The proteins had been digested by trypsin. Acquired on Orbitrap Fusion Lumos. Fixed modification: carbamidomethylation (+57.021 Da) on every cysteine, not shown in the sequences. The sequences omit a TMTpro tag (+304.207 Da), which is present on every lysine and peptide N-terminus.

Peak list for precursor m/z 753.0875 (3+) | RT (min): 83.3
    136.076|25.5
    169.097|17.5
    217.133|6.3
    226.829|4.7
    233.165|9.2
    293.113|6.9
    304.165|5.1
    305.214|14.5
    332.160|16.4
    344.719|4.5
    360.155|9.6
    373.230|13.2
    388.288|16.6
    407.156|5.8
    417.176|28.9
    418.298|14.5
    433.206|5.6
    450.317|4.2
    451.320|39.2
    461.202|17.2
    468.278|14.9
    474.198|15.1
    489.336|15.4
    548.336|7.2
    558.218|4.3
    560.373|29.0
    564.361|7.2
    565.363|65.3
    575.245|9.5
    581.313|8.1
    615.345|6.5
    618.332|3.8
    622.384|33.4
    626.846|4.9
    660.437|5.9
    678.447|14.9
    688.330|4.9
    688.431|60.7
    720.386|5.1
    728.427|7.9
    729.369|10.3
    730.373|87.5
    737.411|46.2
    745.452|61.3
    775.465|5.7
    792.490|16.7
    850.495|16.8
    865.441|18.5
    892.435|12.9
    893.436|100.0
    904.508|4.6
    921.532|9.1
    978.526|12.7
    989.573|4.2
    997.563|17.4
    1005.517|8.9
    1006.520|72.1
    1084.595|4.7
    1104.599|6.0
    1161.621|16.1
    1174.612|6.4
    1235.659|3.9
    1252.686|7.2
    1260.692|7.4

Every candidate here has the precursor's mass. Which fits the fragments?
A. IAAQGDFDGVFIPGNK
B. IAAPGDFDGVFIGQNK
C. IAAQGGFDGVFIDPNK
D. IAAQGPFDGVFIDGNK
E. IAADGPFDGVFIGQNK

Candidate D: IAAQGPFDGVFIDGNK.

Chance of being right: 0.99
Fragment ions: 304.17 (internal-GVF) | 305.21 (intact tag) | 360.16 (internal-PFD) | 417.18 (internal-GPFD) | 418.30 (b1) | 433.21 (internal-FIDG) | 451.32 (y1) | 489.34 (b2) | 548.34 (y2-NH3) | 560.37 (b3) | 565.36 (y2) | 622.38 (y3) | 660.44 (a4) | 688.43 (b4) | 720.39 (y4-NH3) | 728.43 (b5-NH3) | 737.41 (y4) | 745.45 (b5) | 850.50 (y5) | 989.57 (b7) | 997.56 (y6) | 1104.60 (b8) | 1161.62 (b9) | 1260.69 (b10)
Another precursor seems to contribute: YFDYIPAYENLNK (3+), giving 615.35 (b2) | 678.45 (y3) | 730.37 (b3) | 792.49 (y4) | 893.44 (b4) | 921.53 (y5) | 1006.52 (b5) | 1084.60 (y6) | 1174.61 (b7) | 1252.69 (y8)